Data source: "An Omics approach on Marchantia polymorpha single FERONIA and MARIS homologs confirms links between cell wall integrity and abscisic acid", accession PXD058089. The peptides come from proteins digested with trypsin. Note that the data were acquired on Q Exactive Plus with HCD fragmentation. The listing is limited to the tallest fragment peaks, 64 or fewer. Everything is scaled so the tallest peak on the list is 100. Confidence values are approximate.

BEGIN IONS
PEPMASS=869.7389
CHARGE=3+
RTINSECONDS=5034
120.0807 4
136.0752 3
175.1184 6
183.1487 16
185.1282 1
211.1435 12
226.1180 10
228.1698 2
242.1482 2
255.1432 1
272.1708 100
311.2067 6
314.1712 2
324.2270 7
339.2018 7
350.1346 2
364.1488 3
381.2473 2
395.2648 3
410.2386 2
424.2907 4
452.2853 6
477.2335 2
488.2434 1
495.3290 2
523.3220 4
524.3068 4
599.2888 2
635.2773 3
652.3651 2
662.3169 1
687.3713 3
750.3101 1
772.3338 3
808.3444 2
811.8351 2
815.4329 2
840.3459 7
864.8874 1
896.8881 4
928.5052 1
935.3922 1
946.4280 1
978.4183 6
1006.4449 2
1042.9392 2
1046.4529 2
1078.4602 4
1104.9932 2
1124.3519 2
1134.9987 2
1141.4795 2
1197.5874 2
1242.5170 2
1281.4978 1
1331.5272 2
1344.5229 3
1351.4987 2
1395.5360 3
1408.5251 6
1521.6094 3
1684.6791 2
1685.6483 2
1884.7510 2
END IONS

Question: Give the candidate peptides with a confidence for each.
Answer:
* GAPILAEYLGGAVNC(+57.02)DAYHM(+15.99)TDPR - confident, 99%

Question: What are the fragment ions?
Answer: y2 (272.17), int PI-28 (183.15), int PI (211.14), b3 (226.12), b4 (339.20), y15^2 (840.35), int PIL (324.23), y1 (175.12), b5 (452.29), a4 (311.21), y17^2 (978.42), a5 (424.29), int PILAE (524.31), y16^2 (896.89), y19^2 (1078.46), b6 (523.32), int APIL (395.26), y6 (772.33), int PILAEY (687.37), imm(Y) (136.08), y11 (1395.54), y5 (635.28), int AEY (364.15), y15-64^2 (808.34), y20^2 (1135.00), y18^2 (1042.94), y14^2 (811.84), a6 (495.33), y19-64^2 (1046.45), int LAEY (477.23), b7 (652.37), b8 (815.43), int DAY (350.13), y8 (1006.44), int LAE (314.17), y7 (935.39), int LA (185.13), y2-17 (255.14), y10 (1281.50), y4 (488.24), b9 (928.51), y16-64^2 (864.89)

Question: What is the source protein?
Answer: 3-oxoacyl-[acyl-carrier-protein] synthase I, chloroplastic (AXG93_1200s1550, A0A176WKY2), residues 318 to 341.

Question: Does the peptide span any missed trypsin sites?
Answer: No, none.

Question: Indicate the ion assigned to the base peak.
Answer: m/z 272.1708 is assigned as y2, that is, the last 2 residues (PR), charge 1+.

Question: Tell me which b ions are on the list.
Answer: b3, b4, b5, b6, b7, b8 and b9.